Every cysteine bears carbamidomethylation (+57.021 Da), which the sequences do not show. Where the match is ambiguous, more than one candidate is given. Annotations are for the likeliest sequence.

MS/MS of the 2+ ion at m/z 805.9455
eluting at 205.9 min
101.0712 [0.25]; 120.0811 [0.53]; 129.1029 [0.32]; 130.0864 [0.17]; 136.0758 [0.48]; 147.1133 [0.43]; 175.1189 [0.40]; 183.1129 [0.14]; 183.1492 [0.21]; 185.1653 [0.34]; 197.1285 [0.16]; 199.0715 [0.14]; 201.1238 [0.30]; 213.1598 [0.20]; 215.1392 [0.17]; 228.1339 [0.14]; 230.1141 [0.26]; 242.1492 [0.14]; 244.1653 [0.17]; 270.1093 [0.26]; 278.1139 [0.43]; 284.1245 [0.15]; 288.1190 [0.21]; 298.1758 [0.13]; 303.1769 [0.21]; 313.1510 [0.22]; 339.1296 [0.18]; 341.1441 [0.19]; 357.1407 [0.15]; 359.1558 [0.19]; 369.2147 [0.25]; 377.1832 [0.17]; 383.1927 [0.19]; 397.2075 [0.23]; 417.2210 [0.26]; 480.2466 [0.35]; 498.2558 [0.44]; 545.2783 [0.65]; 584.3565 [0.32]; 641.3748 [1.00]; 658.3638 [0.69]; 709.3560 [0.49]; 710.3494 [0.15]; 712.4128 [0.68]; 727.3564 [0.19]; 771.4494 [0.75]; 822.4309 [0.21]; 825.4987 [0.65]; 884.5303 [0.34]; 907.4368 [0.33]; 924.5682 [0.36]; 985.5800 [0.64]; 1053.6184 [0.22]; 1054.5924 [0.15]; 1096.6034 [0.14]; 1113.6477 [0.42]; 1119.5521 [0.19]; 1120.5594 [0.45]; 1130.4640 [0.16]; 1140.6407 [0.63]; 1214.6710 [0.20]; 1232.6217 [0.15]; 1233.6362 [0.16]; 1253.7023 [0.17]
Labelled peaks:
175.1189 y1 +R
303.1769 y3 +GA
417.2210 y4 +N
545.2783 y5 +Q
658.3638 y6 +I
771.4494 y7 +L
884.5303 y8 +L
985.5800 y9 +T
1113.6477 y10 +Q
284.1245 b3 +(-17.03)-QAT
397.2075 b4 +L
498.2558 b5 +T
727.3564 b7 +QT
1096.6034 y10-NH3
480.2466 b5-H2O
709.3560 b7-H2O
822.4309 b8-H2O
369.2147 a4
101.0712 immonium Q
Proposed sequence: (-17.03)-QATLTQTLLIQNGAR 0.99
Modified residues: cyclisation to pyroglutamate on the N-terminus; Chemical formula: C69H119N21O23; Precursor mass error: -1.4 ppm; Intensity explained: 36%; Bonds covered: 11 of 14; Stretches of unproven order: Q1-T3, G13-A14

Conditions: Material from Homo sapiens was analysed. Digest: trypsin. Fragmentation method: HCD.